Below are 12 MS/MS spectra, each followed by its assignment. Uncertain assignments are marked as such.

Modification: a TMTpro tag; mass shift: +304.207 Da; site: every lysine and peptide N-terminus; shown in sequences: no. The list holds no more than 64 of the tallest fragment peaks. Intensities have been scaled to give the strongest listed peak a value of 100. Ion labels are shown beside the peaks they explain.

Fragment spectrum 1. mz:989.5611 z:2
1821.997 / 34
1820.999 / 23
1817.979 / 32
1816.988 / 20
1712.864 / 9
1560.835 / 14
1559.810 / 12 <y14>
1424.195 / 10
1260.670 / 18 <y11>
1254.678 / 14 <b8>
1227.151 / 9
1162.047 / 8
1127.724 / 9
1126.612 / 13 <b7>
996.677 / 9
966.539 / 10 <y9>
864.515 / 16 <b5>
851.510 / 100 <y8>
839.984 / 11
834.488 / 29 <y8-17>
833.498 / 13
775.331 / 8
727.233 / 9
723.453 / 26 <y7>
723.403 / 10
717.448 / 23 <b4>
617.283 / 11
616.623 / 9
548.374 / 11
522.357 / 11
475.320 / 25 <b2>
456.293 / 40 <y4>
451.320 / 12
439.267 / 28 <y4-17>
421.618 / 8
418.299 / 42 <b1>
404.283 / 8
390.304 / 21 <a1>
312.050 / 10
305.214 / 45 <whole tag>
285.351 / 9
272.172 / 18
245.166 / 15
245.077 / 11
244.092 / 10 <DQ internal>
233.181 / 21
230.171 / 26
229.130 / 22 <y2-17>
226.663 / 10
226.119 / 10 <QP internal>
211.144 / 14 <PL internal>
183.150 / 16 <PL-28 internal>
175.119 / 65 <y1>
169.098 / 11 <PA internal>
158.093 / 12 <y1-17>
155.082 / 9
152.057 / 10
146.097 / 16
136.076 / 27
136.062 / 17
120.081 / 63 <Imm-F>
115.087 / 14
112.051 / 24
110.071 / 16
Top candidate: LGLEFFDQPAVPLAR as its M+1 isotope
P(correct): 0.99
Next best: none in contention

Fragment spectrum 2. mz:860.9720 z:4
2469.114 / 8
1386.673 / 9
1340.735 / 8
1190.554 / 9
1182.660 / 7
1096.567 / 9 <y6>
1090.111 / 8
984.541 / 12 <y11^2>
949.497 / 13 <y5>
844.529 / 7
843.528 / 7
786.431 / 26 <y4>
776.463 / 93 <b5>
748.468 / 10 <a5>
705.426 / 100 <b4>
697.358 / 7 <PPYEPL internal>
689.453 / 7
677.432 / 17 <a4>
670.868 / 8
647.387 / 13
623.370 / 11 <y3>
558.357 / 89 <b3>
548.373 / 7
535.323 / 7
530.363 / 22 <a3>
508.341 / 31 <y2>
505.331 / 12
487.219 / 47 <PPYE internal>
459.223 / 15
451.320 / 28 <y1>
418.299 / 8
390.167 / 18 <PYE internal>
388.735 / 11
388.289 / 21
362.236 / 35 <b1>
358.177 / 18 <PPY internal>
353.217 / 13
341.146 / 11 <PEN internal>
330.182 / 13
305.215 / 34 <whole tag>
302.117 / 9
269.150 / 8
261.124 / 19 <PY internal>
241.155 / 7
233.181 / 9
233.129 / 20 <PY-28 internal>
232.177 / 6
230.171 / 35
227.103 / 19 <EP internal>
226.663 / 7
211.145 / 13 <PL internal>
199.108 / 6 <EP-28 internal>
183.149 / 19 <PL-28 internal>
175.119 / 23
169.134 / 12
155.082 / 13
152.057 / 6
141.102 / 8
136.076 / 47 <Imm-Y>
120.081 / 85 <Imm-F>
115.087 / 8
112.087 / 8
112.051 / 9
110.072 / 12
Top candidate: GPVFAPPYEPLPENVKFYYDGK as its M+1 isotope
P(correct): 0.95
Next best: none in contention

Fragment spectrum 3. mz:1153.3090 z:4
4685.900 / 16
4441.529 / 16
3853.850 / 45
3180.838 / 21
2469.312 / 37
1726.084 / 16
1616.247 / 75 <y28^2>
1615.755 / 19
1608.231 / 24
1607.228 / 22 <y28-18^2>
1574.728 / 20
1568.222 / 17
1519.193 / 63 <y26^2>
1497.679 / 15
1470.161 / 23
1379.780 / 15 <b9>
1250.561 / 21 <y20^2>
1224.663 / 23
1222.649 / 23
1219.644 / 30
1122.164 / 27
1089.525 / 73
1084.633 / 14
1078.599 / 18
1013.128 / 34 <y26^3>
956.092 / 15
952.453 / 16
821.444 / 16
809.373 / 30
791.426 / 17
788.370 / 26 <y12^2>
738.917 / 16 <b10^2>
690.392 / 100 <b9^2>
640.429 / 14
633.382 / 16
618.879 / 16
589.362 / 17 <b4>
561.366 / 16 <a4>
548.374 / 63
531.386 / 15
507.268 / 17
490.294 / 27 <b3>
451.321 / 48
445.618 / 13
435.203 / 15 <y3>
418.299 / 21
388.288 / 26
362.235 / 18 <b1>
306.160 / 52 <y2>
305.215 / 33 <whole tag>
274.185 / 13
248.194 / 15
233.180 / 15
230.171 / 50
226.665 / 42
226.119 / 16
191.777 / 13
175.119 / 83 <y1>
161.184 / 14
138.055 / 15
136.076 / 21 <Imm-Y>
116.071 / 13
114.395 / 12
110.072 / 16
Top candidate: GGAVGGEKDPPPPGTQGVVYFADDDN[Deamidated]TYSRELFEEMR
P(correct): 0.40
Next best: GGAVGGEKDPPPPGTQGVVYFADDDNTYSRELFEEMR as its M+1 isotope 0.15; GGAVGGEKDPPPPGTQ[Deamidated]GVVYFADDDNTYSRELFEEMR 0.05

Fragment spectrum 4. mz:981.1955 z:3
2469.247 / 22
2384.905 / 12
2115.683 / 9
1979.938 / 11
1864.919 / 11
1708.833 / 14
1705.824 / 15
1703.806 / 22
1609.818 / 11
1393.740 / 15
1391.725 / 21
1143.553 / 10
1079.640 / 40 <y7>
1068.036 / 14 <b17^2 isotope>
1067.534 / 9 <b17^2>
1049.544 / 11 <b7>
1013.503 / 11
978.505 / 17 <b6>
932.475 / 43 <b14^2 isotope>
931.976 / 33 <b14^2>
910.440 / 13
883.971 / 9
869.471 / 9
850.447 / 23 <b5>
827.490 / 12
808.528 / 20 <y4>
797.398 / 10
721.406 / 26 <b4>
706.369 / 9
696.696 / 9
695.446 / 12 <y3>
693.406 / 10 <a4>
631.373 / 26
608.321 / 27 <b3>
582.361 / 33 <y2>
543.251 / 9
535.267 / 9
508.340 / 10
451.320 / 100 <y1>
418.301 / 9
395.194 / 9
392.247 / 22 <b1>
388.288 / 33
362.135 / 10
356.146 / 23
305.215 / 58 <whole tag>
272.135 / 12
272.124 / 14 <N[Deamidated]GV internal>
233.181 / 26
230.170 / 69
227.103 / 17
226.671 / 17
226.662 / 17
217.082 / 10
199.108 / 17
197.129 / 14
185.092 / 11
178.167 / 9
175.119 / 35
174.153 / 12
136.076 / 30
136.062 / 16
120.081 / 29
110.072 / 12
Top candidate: SSEIEQAVQSLDRN[Deamidated]GVDLLMK
P(correct): 0.90
Next best: none in contention

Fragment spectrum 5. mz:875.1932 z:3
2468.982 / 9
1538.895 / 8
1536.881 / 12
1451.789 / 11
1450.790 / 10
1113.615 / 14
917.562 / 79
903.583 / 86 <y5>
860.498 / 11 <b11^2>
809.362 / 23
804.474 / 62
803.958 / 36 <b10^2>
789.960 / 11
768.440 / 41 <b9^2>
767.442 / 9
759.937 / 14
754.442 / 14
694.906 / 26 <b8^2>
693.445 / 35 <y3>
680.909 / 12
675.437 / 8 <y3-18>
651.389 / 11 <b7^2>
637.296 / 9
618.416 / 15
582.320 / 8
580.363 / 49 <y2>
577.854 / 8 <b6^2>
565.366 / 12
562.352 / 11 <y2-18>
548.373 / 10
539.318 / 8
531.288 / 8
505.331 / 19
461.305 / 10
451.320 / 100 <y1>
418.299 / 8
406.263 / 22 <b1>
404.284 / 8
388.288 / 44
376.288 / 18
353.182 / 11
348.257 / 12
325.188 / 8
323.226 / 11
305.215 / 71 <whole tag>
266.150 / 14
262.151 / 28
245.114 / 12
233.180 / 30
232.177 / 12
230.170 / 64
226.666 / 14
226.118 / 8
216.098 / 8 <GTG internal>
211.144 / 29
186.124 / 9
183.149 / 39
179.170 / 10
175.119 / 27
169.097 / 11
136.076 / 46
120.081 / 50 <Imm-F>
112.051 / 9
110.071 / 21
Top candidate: TGTGKTFSFAIPLIEK as its M+1 isotope
P(correct): 0.99
Next best: none in contention

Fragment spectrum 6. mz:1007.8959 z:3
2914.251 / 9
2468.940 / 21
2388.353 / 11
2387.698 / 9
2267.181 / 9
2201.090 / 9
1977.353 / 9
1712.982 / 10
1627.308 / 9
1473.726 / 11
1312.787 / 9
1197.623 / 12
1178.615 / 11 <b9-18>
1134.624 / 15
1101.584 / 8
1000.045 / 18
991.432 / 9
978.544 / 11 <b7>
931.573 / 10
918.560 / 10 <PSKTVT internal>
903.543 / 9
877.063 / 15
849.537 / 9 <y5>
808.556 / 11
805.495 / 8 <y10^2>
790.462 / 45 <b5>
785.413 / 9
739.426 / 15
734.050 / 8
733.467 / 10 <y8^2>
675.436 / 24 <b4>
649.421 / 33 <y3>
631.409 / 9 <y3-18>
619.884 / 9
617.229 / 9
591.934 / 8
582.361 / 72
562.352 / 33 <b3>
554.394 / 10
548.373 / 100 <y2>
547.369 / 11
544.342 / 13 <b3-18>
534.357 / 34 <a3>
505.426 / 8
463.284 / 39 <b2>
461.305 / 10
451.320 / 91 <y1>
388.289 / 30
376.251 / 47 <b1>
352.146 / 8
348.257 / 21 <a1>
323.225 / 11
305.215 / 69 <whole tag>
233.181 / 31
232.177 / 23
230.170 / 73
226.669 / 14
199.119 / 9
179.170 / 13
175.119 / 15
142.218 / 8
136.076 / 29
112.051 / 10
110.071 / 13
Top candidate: ASVLDTSMSAGSGSPSKTVTPK as its M+1 isotope
P(correct): 0.99
Next best: none in contention

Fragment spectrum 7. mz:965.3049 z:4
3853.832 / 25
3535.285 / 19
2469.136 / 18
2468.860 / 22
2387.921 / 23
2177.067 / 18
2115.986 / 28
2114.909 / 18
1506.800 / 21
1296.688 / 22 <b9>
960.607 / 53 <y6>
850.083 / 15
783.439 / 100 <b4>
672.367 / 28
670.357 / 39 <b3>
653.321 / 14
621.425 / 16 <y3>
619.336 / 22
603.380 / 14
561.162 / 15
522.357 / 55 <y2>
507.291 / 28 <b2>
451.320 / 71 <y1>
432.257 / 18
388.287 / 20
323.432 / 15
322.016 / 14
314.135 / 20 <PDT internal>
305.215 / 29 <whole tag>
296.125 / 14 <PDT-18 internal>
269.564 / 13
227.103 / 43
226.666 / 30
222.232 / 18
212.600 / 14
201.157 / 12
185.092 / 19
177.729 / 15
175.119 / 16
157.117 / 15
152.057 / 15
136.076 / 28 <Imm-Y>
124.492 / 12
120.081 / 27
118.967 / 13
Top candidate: AMYLPDTLSPADQLKSTLQTLPEIVAK as its M+2 isotope
P(correct): 0.85
Next best: none in contention

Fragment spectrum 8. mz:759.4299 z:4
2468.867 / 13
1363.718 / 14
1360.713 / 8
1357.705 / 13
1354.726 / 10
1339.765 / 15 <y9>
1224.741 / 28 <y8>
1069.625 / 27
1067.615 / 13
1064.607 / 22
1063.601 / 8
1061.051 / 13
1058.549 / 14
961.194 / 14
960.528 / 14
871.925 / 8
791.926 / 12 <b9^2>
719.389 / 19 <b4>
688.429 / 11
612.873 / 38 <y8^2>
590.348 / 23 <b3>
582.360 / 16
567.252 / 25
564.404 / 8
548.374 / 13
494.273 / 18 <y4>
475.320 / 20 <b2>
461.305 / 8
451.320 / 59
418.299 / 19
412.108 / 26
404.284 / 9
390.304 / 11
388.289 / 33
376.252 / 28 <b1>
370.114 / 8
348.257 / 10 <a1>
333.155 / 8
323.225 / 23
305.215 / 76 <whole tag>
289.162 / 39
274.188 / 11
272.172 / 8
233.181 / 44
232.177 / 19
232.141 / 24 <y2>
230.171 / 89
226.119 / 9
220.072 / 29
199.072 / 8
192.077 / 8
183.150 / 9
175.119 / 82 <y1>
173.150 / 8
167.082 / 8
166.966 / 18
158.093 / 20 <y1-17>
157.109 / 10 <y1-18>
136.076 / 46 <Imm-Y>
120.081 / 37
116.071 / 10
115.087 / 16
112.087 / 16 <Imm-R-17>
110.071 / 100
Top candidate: AVDEMNGKELN[Deamidated]GKQIYVGR
P(correct): 0.85
Next best: none in contention

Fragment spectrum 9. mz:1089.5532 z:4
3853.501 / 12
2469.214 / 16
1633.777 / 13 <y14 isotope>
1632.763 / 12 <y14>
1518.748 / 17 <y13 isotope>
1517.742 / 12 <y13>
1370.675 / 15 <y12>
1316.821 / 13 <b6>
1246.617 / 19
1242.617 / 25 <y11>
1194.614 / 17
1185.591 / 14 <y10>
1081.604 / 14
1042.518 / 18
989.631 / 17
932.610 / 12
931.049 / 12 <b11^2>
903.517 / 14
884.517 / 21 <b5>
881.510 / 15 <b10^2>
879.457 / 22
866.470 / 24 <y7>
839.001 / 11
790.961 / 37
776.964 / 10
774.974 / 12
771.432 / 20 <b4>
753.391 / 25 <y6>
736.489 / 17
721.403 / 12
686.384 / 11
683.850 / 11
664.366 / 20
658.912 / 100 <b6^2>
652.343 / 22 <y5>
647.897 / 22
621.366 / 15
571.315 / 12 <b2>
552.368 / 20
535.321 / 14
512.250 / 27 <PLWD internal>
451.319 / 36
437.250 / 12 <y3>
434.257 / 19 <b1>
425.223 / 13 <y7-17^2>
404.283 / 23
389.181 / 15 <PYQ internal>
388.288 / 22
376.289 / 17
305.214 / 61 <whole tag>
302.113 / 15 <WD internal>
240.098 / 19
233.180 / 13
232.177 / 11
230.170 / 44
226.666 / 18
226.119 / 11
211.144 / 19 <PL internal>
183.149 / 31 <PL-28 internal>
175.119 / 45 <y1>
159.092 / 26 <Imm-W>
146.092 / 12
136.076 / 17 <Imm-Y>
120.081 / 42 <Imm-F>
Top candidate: EHSLIKPYQGVGSSSM[Oxidation]PLWDFQGSTMLTSQYVR as its M+1 isotope
P(correct): 0.95
Next best: none in contention

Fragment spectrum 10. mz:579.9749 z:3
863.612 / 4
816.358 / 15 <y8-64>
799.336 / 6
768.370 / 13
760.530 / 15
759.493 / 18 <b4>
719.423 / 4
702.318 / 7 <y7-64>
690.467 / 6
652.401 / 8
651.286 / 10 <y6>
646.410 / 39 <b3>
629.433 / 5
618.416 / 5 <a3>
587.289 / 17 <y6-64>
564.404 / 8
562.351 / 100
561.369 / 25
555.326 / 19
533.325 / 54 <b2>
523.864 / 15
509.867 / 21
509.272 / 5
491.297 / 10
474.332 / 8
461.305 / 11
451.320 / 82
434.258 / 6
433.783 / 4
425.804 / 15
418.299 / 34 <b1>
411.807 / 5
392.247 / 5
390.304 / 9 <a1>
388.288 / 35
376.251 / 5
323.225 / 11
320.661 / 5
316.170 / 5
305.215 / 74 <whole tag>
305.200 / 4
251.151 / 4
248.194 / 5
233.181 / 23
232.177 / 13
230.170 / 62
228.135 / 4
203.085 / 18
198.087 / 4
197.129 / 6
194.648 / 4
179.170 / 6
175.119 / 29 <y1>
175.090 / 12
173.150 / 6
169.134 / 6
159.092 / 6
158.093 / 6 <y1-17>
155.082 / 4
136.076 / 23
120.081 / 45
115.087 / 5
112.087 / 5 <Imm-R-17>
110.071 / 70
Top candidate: IDILVNN[Deamidated]GGM[Oxidation]SQR
P(correct): 0.80
Next best: IDILVN[Deamidated]NGGM[Oxidation]SQR 0.10

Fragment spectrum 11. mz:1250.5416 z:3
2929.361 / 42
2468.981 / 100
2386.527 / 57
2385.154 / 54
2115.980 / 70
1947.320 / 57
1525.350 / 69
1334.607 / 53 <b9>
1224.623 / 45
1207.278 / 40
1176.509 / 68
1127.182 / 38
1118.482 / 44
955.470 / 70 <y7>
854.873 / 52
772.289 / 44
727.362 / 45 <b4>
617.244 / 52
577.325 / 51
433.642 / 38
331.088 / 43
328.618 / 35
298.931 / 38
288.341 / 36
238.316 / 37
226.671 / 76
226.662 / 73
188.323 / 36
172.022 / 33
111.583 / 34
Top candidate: SGYDYSELDPEMEM[Oxidation]AYEGQYDAYRDQFR as its M+1 isotope
P(correct): 0.30
Next best: SGYDYSELDPEM[Oxidation]EMAYEGQYDAYRDQFR as its M+1 isotope 0.30
These differ only in where the modification sits.

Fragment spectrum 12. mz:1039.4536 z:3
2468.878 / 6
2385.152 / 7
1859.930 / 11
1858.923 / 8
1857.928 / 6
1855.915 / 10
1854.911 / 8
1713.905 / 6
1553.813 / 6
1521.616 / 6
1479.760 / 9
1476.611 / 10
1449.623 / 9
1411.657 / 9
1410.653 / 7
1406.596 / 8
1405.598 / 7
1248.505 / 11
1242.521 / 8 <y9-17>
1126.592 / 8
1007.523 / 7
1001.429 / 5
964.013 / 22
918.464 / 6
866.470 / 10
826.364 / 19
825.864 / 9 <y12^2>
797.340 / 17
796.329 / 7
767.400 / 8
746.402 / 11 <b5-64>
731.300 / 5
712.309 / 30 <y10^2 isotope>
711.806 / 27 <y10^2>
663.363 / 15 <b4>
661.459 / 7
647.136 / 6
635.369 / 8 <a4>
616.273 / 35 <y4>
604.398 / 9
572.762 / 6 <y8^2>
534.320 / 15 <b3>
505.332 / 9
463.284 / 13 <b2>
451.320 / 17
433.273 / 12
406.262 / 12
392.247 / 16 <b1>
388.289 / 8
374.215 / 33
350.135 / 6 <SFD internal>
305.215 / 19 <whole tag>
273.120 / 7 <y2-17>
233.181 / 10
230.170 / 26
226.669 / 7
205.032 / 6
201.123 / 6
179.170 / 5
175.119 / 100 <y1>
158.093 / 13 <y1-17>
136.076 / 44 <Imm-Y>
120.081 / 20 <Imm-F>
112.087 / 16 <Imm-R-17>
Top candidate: SAAEM[Oxidation]YGSSFDLDYDFQRD[Dehydrated]YYDR
P(correct): 0.15
Next best: SAAEM[Oxidation]YGSSFDLDYD[Dehydrated]FQRDYYDR 0.10
These differ only in where the modification sits.

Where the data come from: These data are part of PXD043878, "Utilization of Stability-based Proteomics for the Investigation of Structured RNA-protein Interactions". The biological material was derived from Homo sapiens. LNCaP nuclear lysates treated with RNA ligands; SPROX, TPP or triple helix pulldown; iFASP digestion, TMT 16-plex labelling, offline C18 cleanup; LC-MS/MS on Orbitrap Exploris 480. The sample: strain: LNCaP; material: nuclear lysate. Digestion: trypsin. Spectra were recorded on Orbitrap Exploris 480 using HCD fragmentation.